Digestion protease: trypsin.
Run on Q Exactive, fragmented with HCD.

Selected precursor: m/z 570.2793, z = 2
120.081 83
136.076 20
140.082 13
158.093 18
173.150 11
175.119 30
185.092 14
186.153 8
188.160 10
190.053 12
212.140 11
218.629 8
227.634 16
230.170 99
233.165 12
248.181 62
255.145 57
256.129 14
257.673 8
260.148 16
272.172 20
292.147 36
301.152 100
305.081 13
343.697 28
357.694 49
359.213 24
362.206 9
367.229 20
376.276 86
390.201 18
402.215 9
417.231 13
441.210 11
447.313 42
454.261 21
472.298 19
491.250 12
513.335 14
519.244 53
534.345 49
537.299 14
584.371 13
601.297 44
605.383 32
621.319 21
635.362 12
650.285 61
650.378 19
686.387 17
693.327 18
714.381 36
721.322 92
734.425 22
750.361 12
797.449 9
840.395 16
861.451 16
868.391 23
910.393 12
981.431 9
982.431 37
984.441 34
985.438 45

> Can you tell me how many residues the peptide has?
Residue count: 7.

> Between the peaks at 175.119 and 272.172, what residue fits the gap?
The match is proline (P): gap 97.053, residue mass 97.053.

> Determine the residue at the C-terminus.
Arginine, symbol R.

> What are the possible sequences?
1) [+229.1629]-C[+57.0215]EMAFPR [very strong]

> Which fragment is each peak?
F immonium = 120.081, y(1)-17 = 158.093, y(1) = 175.119, tag ion = 230.170, y(2)-17 = 255.145, y(2) = 272.172, a(1) = 362.206, b(1) = 390.201, y(3)-17 = 402.215, a(2) = 491.250, b(2) = 519.244, y(5) = 621.319, b(3) = 650.285, a(4) = 693.327, b(4) = 721.322, y(6) = 750.361, a(5) = 840.395, b(5) = 868.391

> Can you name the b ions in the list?
b1, b2, b3, b4 and b5.

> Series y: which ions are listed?
y1, y2, y5 and y6.